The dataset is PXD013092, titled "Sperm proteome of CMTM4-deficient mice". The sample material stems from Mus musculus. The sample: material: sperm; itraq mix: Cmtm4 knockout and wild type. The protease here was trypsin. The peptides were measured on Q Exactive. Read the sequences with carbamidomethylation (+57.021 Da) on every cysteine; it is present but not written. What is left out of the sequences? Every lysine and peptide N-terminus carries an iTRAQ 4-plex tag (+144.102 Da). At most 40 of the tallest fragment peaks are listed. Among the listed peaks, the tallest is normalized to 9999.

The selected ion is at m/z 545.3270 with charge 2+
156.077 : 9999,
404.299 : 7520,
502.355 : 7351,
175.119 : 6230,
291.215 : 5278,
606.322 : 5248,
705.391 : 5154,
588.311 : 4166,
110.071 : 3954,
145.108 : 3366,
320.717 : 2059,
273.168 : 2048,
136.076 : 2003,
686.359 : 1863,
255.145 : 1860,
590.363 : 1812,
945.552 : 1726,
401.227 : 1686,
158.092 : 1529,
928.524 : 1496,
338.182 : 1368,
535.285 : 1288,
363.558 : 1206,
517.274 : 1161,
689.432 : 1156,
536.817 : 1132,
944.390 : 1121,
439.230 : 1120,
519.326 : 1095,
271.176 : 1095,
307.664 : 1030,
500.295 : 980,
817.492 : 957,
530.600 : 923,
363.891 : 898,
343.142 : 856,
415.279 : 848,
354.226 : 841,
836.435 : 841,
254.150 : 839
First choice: QQVADLK
Estimated confidence: 0.99
PTMs: only the fixed ones; Theoretical neutral mass: 1088.6433 Da; Mass error: -3.6 ppm; Protein match: Coiled-coil domain-containing protein 27 (Ccdc27, Q3V036); Measured neutral mass: 1088.639 Da; Order not shown by the fragments: none
Peak identities:
y2 404.299
y1 291.215
intact tag 145.108
b1 273.168
b5 686.359
y4 590.363
b2 401.227
y5 689.432
precursor-NH3(2+) 536.817
y3 519.326
b3 500.295
y6 817.492